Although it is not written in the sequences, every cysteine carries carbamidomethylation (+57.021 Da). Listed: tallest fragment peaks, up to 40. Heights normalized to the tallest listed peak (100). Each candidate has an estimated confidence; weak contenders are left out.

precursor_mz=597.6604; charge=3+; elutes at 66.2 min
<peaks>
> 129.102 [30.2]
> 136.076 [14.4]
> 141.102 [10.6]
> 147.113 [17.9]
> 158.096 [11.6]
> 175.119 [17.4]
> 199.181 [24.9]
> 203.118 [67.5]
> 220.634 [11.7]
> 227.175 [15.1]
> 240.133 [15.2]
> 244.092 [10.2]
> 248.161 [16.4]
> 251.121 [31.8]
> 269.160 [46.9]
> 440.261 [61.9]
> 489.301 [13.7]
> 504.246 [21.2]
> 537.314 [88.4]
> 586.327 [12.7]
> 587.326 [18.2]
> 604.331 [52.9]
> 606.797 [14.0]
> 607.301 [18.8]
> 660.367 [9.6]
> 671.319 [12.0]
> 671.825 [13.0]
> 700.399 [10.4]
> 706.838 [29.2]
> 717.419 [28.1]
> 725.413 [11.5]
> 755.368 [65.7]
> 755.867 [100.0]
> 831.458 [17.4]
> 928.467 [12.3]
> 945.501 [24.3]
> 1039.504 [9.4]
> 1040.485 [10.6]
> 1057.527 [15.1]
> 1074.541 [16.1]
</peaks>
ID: QKISFLENNLDQLTK
P(correct): 99%
Lower-ranked matches: none close
Modified residues: none | Precursor error: +1.1 ppm | Bond coverage: 6 of 14 | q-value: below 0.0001 | Residues whose order the peaks leave open: Q1-E7, N9-L10, Q12-L13
Peak identities:
m/z 129.102: y1-18
m/z 147.113: y1
m/z 240.133: b2-17
m/z 248.161: y2
m/z 489.301: y4
m/z 504.246: internal FLEN
m/z 604.331: y5
m/z 700.399: b6-17
m/z 831.458: y7
m/z 928.467: y8-17
m/z 945.501: y8
m/z 1057.527: b9-17

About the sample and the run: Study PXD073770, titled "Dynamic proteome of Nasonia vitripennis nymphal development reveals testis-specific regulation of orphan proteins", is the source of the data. The biological source of the sample is Nasonia vitripennis. The enzyme used for digestion was trypsin. The instrument used was Q Exactive HF.